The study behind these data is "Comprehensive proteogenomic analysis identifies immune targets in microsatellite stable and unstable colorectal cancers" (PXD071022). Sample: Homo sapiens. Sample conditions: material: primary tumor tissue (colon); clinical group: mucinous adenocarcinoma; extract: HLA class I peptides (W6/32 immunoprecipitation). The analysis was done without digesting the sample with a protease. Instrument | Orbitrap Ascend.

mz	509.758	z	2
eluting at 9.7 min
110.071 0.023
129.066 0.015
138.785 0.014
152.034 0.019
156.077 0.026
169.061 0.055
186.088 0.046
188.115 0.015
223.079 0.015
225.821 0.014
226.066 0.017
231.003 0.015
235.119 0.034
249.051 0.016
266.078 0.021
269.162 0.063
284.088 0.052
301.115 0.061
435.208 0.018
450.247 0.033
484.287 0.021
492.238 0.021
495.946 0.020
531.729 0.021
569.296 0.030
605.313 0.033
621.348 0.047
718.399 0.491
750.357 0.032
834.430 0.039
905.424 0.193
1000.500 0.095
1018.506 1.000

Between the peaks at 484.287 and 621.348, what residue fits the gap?
Observed 137.061, residue mass 137.059, matched to histidine (H).

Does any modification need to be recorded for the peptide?
None to report.

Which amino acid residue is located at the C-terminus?
Leucine or isoleucine [L/I].

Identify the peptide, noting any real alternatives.
GQDPHSKHL
How sure: 99%
Next best: none

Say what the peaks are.
110.071  Imm-H
169.061  b2-NH3
186.088  b2
269.162  y2
284.088  b3-NH3
301.115  b3
435.208  b8-H2O^2
450.247  int. PHSK
484.287  y4
621.348  y5
718.399  y6
750.357  b7
1018.506  precursor

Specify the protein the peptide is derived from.
Thioredoxin domain-containing protein 5 (TXNDC5, Q8NBS9), residues 57 to 65.